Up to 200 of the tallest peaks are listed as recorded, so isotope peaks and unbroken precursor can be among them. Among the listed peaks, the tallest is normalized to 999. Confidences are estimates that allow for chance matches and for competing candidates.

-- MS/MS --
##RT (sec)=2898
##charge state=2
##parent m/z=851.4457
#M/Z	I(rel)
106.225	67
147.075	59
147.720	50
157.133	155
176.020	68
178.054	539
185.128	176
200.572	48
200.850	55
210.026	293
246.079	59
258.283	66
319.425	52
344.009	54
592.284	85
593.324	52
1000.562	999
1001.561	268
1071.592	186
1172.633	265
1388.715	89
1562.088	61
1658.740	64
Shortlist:
1) ALESETAPVVIMATNR: strong, 90%
Mods: none
Molecular formula: C72H124N20O25S
Monoisotopic mass: 1700.8767 Da
Precursor mass error: +0.1 ppm
Backbone bonds with an ion: 6 of 15
Residues the ladder does not order: A1-L2, S4-E5, P8-I11, M12-R16
Peak assignments: 157.133 a_2, 185.128 b_2, 592.284 y_5, 1000.562 y_9, 1001.561 y_9 M+1, 1071.592 y_10, 1172.633 y_11, 1388.715 y_13

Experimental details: Protease used: trypsin. Instrument used: Q Exactive. Fragmentation used: HCD.